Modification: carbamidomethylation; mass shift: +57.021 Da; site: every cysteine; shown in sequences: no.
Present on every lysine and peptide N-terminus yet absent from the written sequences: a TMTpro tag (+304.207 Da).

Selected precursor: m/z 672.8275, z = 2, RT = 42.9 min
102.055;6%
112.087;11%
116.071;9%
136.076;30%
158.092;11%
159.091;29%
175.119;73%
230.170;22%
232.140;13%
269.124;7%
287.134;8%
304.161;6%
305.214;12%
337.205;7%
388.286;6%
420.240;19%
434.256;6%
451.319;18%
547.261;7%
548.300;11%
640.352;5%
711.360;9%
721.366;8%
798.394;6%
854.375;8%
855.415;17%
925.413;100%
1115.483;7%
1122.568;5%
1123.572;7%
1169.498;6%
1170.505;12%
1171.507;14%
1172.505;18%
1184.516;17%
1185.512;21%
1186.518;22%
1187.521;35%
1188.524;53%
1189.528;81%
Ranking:
- DAGYSGWER	confident, 99%
Modifications: only the fixed ones
Molecular formula: C53[13C]7H86N14[15N]2O19
Precursor mass error: -1.9 ppm
Matched intensity: 47%
Bond coverage: 8 of 8
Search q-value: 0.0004
Order taken from the database: none
Marked peaks: 102.055 (immonium E); 112.087 (immonium R-NH3); 136.076 (immonium Y); 158.092 (y1-NH3); 159.091 (immonium W); 175.119 (y1); 287.134 (y2-NH3); 304.161 (y2); 305.214 (tag ion); 420.240 (b1); 547.261 (y4); 548.300 (b3); 711.360 (b4); 798.394 (b5); 854.375 (y7); 855.415 (b6); 925.413 (y8)

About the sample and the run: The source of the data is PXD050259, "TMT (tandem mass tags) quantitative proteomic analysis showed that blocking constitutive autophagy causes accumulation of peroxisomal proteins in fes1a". Sample organism: Arabidopsis thaliana. Sample details: material: seedlings; medium: MS solid medium. Digested with trypsin. Peptides were fragmented with HCD and the spectra were recorded on Q Exactive HF.